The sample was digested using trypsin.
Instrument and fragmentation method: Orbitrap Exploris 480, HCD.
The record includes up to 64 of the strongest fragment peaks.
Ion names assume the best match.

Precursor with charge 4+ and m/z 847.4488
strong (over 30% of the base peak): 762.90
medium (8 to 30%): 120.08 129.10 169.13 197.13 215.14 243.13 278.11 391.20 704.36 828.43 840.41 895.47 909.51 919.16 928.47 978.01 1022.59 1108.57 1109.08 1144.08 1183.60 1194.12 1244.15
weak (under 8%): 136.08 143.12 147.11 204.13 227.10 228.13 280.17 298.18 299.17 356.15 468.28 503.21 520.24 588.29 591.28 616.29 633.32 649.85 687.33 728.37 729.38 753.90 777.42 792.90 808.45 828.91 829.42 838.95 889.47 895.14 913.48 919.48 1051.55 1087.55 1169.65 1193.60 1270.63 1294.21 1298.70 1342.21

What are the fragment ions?
147.11 y1, 204.13 y2, 840.41 y7, 1183.60 y10, 1270.63 y11, 728.37 y13(2+), 792.90 y14(2+), 828.43 y15(2+), 928.47 y17(2+), 978.01 y18(2+), 1051.55 y19(2+), 1108.57 y20(2+), 1144.08 y21(2+), 1193.60 y22(2+), 1244.15 y23(2+), 1342.21 y25(2+), 895.14 y25(3+), 243.13 b2, 520.24 b4, 633.32 b5, 704.36 b6, 129.10 y1-H2O, 919.48 y17-H2O(2+), 503.21 b4-NH3, 616.29 b5-NH3, 687.33 b6-NH3, 215.14 a2, 169.13 int(PV-CO), 197.13 int(PV), 228.13 int(NL), 278.11 int(YN), 280.17 int(PVT-H2O), 298.18 int(PVT), 299.17 int(NLA), 391.20 int(YNL), 468.28 int(PVTVA), 120.08 imm(F), 136.08 imm(Y), 895.47 y25(3+)+i, 1109.08 y20(2+)+i

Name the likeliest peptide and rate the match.
LEYNLAPVTVANFVSLAEGKSPFVSEEYKGK
P(correct): 99%

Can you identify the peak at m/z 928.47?
The ion observed at m/z 928.47 is y17(2+). It represents the last 17 residues (SLAEGKSPFVSEEYKGK), charge 2+.

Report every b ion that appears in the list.
b2, b4, b5 and b6.

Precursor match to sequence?
From the calculated m/z, 847.4434, an error of +6.3 ppm follows.

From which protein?
peptidylprolyl isomerase (Celly_0268, F0RH65, Cellulophaga lytica), residues 45 to 75.